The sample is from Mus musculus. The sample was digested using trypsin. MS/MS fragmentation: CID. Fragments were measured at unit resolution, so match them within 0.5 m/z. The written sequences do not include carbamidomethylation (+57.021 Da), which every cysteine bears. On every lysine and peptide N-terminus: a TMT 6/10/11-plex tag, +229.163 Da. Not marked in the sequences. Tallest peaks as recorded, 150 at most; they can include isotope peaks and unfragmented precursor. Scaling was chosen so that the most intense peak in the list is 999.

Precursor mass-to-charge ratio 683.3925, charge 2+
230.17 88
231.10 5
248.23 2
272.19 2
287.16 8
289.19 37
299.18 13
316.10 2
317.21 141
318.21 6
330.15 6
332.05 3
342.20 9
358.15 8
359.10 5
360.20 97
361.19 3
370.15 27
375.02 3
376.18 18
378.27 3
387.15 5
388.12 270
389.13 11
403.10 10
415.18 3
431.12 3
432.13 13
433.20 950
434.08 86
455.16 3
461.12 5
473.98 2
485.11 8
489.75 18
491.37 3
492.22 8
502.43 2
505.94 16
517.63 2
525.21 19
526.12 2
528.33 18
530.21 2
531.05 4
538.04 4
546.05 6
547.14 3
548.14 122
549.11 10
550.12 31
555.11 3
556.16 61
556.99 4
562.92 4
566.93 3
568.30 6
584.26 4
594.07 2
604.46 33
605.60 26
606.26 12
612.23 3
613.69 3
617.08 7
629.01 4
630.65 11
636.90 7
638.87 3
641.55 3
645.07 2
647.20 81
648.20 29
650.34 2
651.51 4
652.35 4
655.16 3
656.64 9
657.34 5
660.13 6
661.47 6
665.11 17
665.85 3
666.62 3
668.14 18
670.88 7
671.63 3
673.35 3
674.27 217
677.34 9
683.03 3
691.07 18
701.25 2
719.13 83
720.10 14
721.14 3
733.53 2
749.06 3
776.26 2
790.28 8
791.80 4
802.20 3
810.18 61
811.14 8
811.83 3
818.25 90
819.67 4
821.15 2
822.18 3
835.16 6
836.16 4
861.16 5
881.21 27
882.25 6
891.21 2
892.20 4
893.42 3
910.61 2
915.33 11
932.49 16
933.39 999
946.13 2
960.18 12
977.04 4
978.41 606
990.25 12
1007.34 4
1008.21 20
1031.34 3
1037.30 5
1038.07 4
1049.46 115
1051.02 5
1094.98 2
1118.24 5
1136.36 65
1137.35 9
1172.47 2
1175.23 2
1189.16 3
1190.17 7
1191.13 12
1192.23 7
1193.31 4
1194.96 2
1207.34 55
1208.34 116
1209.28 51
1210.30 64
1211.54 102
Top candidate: SAPAYVDGK
Conf.: confident, 99%
Mods: only the fixed ones
Precursor error: -0.1 ppm
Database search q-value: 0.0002
Protein match: Protein kinase C-binding protein NELL2 (Nell2, Q61220)
Taxon: Mus musculus
Observed mass: 1364.770 Da
Residues whose order the peaks leave open: G8-K9
Labelled peaks: 289.19 (a1+), 317.21 (b1+), 360.20 (a2+), 370.15 (b2-H2O+), 388.12 (b2+), 389.13 (b2+ M+1), 433.20 (y2+), 434.08 (y2+ M+1), 548.14 (y3+), 549.11 (y3+ M+1), 556.16 (b4+), 556.99 (b4+ M+1), 647.20 (y4+), 648.20 (y4+ M+1), 674.27 (prec-H2O++), 719.13 (b5+), 720.10 (b5+ M+1), 810.18 (y5+), 811.14 (y5+ M+1), 818.25 (b6+), 881.21 (y6+), 882.25 (y6+ M+1), 933.39 (b7+), 978.41 (y7+), 1049.46 (y8+)